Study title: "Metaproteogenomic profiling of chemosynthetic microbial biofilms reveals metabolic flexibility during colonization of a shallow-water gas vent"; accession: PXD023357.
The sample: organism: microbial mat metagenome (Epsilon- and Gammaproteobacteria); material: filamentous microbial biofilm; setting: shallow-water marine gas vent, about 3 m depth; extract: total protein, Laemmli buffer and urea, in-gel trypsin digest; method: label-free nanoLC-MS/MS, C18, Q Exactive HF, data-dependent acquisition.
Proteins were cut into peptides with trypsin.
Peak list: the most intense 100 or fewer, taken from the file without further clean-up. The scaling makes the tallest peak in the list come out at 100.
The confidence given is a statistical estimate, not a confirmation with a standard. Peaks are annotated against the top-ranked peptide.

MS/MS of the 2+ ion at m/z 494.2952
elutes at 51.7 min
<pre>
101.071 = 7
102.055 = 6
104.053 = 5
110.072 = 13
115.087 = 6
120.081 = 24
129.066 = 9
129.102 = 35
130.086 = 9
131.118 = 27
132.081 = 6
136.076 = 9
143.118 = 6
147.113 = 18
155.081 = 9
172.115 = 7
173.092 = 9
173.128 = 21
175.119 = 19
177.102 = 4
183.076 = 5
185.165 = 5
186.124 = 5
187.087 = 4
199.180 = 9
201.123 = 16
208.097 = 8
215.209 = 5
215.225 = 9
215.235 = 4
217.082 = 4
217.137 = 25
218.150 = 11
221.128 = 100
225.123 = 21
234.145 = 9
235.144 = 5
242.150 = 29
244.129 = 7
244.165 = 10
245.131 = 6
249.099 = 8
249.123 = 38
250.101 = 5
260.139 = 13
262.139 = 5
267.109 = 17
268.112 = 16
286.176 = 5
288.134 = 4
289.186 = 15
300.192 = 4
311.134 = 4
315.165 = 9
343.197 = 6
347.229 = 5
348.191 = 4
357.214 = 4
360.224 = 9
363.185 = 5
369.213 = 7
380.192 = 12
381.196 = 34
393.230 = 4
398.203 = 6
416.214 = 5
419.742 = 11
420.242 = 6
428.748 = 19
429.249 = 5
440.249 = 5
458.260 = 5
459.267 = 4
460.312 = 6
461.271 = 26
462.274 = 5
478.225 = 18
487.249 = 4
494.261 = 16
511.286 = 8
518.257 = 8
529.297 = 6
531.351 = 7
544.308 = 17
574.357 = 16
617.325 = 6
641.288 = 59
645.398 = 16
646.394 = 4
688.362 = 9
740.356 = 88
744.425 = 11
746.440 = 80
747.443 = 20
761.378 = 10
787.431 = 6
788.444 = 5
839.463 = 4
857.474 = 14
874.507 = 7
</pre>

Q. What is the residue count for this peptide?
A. Residues: 10.

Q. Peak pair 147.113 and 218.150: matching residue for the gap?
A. The step is 71.037; alanine (A) has residue mass 71.037 and matches it.

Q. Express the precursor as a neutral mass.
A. First m/z − 1.00728, then × 2: 986.576 Da.

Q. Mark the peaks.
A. [(101.071, "Imm-Q"), (129.102, "y1-H2O"), (130.086, "y1-NH3"), (147.113, "y1"), (201.123, "y2-NH3"), (218.150, "y2"), (225.123, "b2-NH3"), (242.150, "b2"), (244.129, "int TAA"), (286.176, "int TAI"), (289.186, "y3"), (315.165, "int TAAA"), (343.197, "b3"), (357.214, "int AITA"), (360.224, "y4"), (428.748, "y9-H2O++"), (429.249, "y9-H2O++ isotope"), (461.271, "y5"), (462.274, "y5 isotope"), (574.357, "y6"), (645.398, "y7"), (746.440, "y8"), (747.443, "y8 isotope"), (857.474, "y9-NH3")]

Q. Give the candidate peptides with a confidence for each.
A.
1) IQTAITAAAK [confident]

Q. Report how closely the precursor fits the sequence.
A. The deviation from the calculated m/z of 494.2953 is -0.2 ppm.

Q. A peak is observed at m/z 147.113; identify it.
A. The ion y1 accounts for m/z 147.113: the last residue (K), charge 1+.

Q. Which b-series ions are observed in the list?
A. b2 and b3.

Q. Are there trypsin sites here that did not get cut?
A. Missed sites: 0.